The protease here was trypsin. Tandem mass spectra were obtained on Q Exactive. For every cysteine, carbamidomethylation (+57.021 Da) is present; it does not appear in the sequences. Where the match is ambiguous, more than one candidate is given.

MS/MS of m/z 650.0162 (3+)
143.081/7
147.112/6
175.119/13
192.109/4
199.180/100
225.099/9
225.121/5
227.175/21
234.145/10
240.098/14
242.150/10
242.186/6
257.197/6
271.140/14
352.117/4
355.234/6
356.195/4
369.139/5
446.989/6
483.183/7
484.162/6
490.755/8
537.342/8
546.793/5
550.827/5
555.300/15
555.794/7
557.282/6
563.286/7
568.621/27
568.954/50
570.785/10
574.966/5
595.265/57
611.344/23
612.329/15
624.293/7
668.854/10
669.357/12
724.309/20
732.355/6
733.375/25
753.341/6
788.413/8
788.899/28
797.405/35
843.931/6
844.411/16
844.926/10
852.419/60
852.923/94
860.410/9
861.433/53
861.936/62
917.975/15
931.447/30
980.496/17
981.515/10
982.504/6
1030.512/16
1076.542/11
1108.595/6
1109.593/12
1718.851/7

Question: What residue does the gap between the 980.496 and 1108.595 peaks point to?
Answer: The gap equals 128.099 and corresponds to lysine (K), which has a residue mass of 128.095.

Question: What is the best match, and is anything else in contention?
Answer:
* LIQQEDIKKKEPYCR [0.99]

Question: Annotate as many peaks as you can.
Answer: a2 = 199.18, y13-NH3^2+ = 852.92, y13^2+ isotope = 861.94, y4 = 595.27, y13^2+ = 861.43, y12^2+ = 797.41, y12-NH3^2+ = 788.90, y11^2+ = 733.38, y9^2+ = 611.34, b2 = 227.18, y5 = 724.31, y7 = 980.50, y14^2+ = 917.98, b5 = 612.33, y1 = 175.12, y10^2+ isotope = 669.36, int IQ = 242.15, y10^2+ = 668.85, y7^2+ = 490.76, int KK = 257.20, int IK = 242.19, b3 = 355.23, y8 = 1108.60

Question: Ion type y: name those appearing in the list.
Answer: y1, y4, y5, y7, y8, y9, y10, y11, y12, y13 and y14.

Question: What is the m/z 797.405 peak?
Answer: The peak at m/z 797.405 belongs to y12^2+, i.e. the last 12 residues (QEDIKKKEPYCR), charge 2+.